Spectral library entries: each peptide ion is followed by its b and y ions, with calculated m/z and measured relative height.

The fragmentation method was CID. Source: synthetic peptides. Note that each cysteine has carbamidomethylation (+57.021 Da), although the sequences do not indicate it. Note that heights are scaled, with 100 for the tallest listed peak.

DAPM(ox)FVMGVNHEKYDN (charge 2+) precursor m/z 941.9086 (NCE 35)
411.15 6 y3
539.25 6 y4
668.29 6 y5
677.30 9 b6
805.35 9 y6
808.34 22 b7
818.37 22 b14(2+)
848.88 100 y14(2+)
865.36 9 b8
875.88 97 b15(2+)
884.40 44 y15(2+)
919.39 19 y7
964.43 6 b9
1018.46 3 y8
1075.48 19 y9
1206.52 22 y10
1215.53 3 b11
1305.59 3 y11
1344.57 6 b12
1452.66 3 y12
1472.67 9 b13

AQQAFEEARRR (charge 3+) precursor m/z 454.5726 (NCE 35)
166.11 2 y2(2+)
200.10 9 b2
279.68 2 y4(2+)
328.16 2 b3
344.20 2 y5(2+)
408.73 2 y6(2+)
482.26 9 y7(2+)
517.78 27 y8(2+)
581.81 100 y9(2+)

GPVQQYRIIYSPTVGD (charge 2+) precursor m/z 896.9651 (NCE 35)
290.13 2 y3
382.21 1 b4
391.18 1 y4
488.24 58 y5
575.27 47 y6
653.35 4 b11(2+)
673.33 2 b6
701.88 3 b12(2+)
738.33 27 y7
752.40 13 b13(2+)
770.39 2 y13(2+)
801.94 58 b14(2+)
829.43 7 b7
830.45 17 b15(2+)
851.41 8 y8
868.45 4 y15(2+)
942.52 14 b8
964.50 3 y9
1055.60 61 b9
1120.60 7 y10
1218.66 99 b10
1283.66 5 y11
1305.69 100 b11
1411.72 2 y12
1503.80 1 b13

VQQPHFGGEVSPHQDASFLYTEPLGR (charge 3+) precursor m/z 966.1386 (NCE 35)
356.19 3 b3
442.28 15 y4
571.32 5 y5
590.30 2 b5
672.37 13 y6
700.84 6 b13(2+)
737.37 8 b6
764.87 10 b14(2+)
794.39 3 b7
817.40 13 y14(2+)
822.38 15 b15(2+)
835.43 26 y7
851.42 1 b8
857.90 16 b16(2+)
865.93 29 y15(2+)
901.42 10 b17(2+)
909.44 11 y16(2+)
948.51 19 y8
974.95 4 b18(2+)
980.46 5 b9
1023.50 3 y18(2+)
1031.49 20 b19(2+)
1052.01 4 y19(2+)
1079.53 9 b10
1080.52 29 y20(2+)
1095.58 11 y9
1113.02 18 b20(2+)
1154.06 20 y21(2+)
1163.55 4 b21(2+)
1166.56 10 b11
1182.62 16 y10
1222.59 13 y22(2+)
1228.07 17 b22(2+)
1253.65 14 y11
1263.61 7 b12
1271.11 100 y23(2+)
1276.60 2 b23(2+)
1333.14 1 b24(2+)
1335.14 3 y24(2+)
1361.65 2 b25(2+)
1368.68 12 y12
1400.67 3 b13
1496.74 7 y13
1730.85 2 y15

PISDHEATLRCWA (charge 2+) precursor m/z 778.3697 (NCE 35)
276.13 2 y2
298.18 3 b3
340.16 3 b6(2+)
375.67 1 b7(2+)
413.20 14 b4
426.20 2 b8(2+)
436.16 5 y3
439.22 1 y7(2+)
482.74 2 b9(2+)
503.74 4 y8(2+)
550.26 13 b5
560.79 9 b10(2+)
572.27 19 y9(2+)
592.27 27 y4
629.79 9 y10(2+)
640.81 21 b11(2+)
673.30 63 y11(2+)
679.30 26 b6
705.35 62 y5
729.84 16 y12(2+)
733.85 100 b12(2+)
750.34 23 b7
806.40 26 y6
851.39 10 b8
877.43 52 y7
964.47 15 b9
1006.48 39 y8
1120.57 14 b10
1143.54 38 y9
1258.56 7 y10
1280.61 2 b11
1345.60 21 y11